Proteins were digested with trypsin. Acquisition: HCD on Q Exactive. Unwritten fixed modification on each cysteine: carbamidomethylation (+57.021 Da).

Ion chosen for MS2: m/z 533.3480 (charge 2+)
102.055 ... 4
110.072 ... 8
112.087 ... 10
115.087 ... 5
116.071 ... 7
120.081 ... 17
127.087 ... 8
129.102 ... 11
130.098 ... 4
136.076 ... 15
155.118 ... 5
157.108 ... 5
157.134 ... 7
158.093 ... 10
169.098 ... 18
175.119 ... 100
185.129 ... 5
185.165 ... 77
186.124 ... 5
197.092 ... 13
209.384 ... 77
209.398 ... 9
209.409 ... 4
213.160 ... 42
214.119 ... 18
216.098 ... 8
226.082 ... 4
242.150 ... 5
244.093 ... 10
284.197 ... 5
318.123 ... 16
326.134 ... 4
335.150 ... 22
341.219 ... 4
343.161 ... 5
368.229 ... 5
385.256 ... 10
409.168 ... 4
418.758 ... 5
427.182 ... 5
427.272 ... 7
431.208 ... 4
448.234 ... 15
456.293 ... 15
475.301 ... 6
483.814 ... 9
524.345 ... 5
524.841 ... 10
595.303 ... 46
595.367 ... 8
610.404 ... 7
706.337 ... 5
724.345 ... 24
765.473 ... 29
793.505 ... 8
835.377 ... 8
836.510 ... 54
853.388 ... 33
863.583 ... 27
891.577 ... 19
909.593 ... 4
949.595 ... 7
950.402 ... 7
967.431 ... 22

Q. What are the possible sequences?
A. VLAGLRAPLR (confidence 99%)

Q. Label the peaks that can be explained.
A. 175.119 -> y1; 385.256 -> y3; 456.293 -> y4; 427.272 -> y8²⁺; 483.814 -> y9²⁺; 213.160 -> b2; 284.197 -> b3; 341.219 -> b4; 610.404 -> b6; 891.577 -> b9; 157.108 -> y1-H2O; 158.093 -> y1-NH3; 368.229 -> y3-NH3; 595.367 -> y5-NH3; 765.473 -> y7-NH3; 836.510 -> y8-NH3; 418.758 -> y8-NH3²⁺; 949.595 -> y9-NH3; 475.301 -> y9-NH3²⁺; 185.165 -> a2; 863.583 -> a9; 524.345 -> parent-H2O²⁺; 524.841 -> parent-NH3²⁺; 157.134 -> int(LA-CO); 169.098 -> int(AP); 185.129 -> int(LA); 242.150 -> int(LAG); 112.087 -> immonium R-NH3
Further peaks fit a co-eluting peptide: VNEEFLCR/2 at m/z 533.75, with 214.119 -> b2; 335.150 -> y2; 343.161 -> b3; 448.234 -> y3; 595.303 -> y4; 724.345 -> y5; 853.388 -> y6; 967.431 -> y7